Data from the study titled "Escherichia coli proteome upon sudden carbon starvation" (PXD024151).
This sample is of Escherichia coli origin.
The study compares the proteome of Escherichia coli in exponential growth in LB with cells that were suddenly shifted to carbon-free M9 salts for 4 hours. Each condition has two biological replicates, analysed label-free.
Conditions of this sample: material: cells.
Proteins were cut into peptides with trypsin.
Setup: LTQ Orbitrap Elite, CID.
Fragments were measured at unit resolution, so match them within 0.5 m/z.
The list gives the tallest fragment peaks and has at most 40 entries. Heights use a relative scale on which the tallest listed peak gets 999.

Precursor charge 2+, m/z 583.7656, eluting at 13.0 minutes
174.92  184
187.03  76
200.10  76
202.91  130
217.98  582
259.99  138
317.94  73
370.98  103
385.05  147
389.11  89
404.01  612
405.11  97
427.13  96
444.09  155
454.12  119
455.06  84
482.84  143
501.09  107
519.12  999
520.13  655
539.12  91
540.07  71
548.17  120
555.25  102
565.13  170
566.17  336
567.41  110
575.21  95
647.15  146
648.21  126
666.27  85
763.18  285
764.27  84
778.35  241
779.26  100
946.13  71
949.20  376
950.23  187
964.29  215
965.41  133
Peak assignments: {"a2": 174.92, "y2-H2O": 200.10, "b2": 202.91, "y2": 217.98, "b3": 259.99, "b4-H2O": 370.98, "b4": 389.11, "y4": 404.01, "y4 M+1": 405.11, "y8++": 454.12, "y9++": 482.84, "y5-H2O": 501.09, "y5": 519.12, "y10++": 548.17, "y6": 647.15, "b7": 763.18, "b7 M+1": 764.27, "y7": 778.35, "y7 M+1": 779.26, "b9": 949.20, "b9 M+1": 950.23, "y9": 964.29, "y9 M+1": 965.41}
Candidate: AMGEMKN[+0.9840]GEAK
Probability correct: 0.98
Alternative assignments: none
PTMs: deamidation on N7 | Calculated mass: 1165.5107 Da | Precursor mass error: +5.1 ppm | Bond coverage: 8 of 10 | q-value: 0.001 | Source protein: Pole-localizer protein TmaR (tmaR, P0A8M8) | Measured neutral mass: 1165.517 Da | Residues the ladder does not order: G8-E9, A10-K11